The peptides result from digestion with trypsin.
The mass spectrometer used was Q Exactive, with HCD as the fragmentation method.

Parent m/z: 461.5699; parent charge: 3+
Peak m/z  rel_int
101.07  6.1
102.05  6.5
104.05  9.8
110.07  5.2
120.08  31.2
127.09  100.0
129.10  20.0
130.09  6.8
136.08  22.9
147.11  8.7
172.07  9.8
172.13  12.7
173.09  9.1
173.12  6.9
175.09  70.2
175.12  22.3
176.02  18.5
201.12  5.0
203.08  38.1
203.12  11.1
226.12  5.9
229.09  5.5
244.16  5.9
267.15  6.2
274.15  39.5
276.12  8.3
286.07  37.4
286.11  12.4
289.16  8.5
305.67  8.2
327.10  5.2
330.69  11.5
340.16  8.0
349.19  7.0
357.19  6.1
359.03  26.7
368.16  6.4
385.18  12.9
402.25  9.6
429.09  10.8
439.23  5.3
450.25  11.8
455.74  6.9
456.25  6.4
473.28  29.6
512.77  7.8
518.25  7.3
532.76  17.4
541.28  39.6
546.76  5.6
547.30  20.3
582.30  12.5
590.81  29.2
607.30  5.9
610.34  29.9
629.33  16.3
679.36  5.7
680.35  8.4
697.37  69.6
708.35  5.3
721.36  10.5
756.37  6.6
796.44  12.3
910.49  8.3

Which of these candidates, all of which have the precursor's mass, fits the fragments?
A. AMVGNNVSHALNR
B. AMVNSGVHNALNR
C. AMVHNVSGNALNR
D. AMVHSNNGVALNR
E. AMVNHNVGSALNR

Answer: A

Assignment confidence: near certain
Peak identities: [(104.05, "immonium M"), (110.07, "immonium H"), (172.07, "internal GN"), (175.09, "a2"), (175.12, "y1"), (203.08, "b2"), (229.09, "internal NN"), (286.11, "internal GNN"), (289.16, "y2"), (305.67, "y5++"), (349.19, "y6++"), (385.18, "internal VGNN"), (402.25, "y3"), (455.74, "y8++"), (456.25, "y4-NH3"), (473.28, "y4"), (512.77, "y9++"), (532.76, "y10-NH3++"), (541.28, "y10++"), (582.30, "y11-NH3++"), (590.81, "y11++"), (610.34, "y5"), (679.36, "y6-H2O"), (697.37, "y6"), (796.44, "y7"), (910.49, "y8")]